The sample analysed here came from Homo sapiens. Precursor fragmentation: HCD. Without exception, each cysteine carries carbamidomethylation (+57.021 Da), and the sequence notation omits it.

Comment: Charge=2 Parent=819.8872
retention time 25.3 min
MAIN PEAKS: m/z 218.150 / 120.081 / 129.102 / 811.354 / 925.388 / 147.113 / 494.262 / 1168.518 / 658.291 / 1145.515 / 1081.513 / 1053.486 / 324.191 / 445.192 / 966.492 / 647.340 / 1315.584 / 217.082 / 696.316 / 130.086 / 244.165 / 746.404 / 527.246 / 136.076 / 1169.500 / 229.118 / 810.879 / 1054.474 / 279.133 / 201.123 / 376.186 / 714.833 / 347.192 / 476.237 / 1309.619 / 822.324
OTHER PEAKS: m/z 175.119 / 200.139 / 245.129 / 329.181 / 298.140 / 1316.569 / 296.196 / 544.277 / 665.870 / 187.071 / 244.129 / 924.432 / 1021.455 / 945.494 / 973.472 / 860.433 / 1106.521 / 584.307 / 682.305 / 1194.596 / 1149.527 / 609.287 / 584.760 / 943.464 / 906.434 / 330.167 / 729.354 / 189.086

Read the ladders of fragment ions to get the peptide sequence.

With a charge of 2+, the precursor at m/z 819.8872 amounts to 1637.760 Da as a neutral molecule.

y fragments, read from the C-terminus, starting with one water and one proton (19.018):
y1 147.113: +128.095 = K
y2 218.150: +71.037 = A
y3 347.192: +129.042 = E
y4 494.262: +147.070 = F
y5 609.287: +115.025 = D
y6 696.316: +87.029 = S
y7 811.354: +115.038 = D
y8 925.388: +114.034 = N
y9 1053.486: +128.098 = K
y10 1168.518: +115.032 = D
y11 1315.584: +147.066 = F
Taking the last y ion from MH+ leaves 323.18 = a gap, left open

b series, N-terminal end first, starting from the mass of a proton (1.007):
b? 324.191: +323.184 = a gap, left open
b? 1145.515: +821.324 = a gap, left open

These singly charged ions give only part of the sequence: [gap 323.184]FDKNDSDFEAK.

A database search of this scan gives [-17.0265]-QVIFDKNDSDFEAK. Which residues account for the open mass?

- [-17.0265]-QVI: calculated 323.185, observed 323.184
Peptide mass: 1637.757 Da (calculated).

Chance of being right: 99%
Interpreted peaks: {"120.08": "imm(F)", "129.10": "y1-H2O", "130.09": "y1-NH3", "147.11": "y1", "200.14": "y2-H2O", "201.12": "y2-NH3", "218.15": "y2", "244.13": "int DK", "296.20": "a3", "324.19": "b3", "329.18": "y3-H2O", "330.17": "y3-NH3", "347.19": "y3", "376.19": "int IFD", "494.26": "y4", "527.25": "y9^2+", "584.76": "y10^2+", "609.29": "y5", "658.29": "y11^2+", "696.32": "y6", "714.83": "y12^2+", "810.88": "prec-H2O^2+", "811.35": "y7", "925.39": "y8", "1053.49": "y9", "1145.52": "b10", "1168.52": "y10", "1315.58": "y11"}
Apparently also in the isolation window: TDLDLDGYVSGQEVK/2 at m/z 819.90, with b2 217.08, b4 445.19, y6 647.34, y7 746.40, y9 966.49, y10 1081.51, y11 1194.60, y12 1309.62